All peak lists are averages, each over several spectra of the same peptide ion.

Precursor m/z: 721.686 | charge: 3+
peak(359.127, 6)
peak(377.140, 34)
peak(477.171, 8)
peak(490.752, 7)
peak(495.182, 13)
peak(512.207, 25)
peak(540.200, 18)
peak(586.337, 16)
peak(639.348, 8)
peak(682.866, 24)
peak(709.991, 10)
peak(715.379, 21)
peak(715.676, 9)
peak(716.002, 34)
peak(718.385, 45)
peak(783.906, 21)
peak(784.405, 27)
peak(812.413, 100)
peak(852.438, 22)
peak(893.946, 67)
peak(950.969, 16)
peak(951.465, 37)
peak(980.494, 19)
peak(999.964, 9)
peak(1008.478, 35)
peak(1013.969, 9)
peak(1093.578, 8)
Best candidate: FNN[Deamidated]YGMASALIQHEWRPK
Match confidence: 60%
Competing matches: FN[Deamidated]NYGMASALIQHEWRPK - 40%
The peaks do not settle the modification site.
Identified fragments, taking the likeliest candidate:
peak(359.127, 6) b3-H2O+
peak(377.140, 34) b3+
peak(477.171, 8) unassigned
peak(490.752, 7) y7++
peak(495.182, 13) unassigned
peak(512.207, 25) a4+
peak(540.200, 18) b4+
peak(586.337, 16) y4+
peak(639.348, 8) y10++
peak(682.866, 24) y11++
peak(709.991, 10) unassigned
peak(715.379, 21) y5+
peak(715.676, 9) prec-H2O+++
peak(716.002, 34) prec-NH3+++
peak(718.385, 45) y12++
peak(783.906, 21) y13++
peak(784.405, 27) y13++ iso1
peak(812.413, 100) y14++
peak(852.438, 22) y6+
peak(893.946, 67) y15++
peak(950.969, 16) unassigned
peak(951.465, 37) y16++
peak(980.494, 19) y7+
peak(999.964, 9) b17-H2O++
peak(1008.478, 35) y17++
peak(1013.969, 9) unassigned
peak(1093.578, 8) y8+

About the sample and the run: This one is from Zea mays. Peptides were fragmented with CID.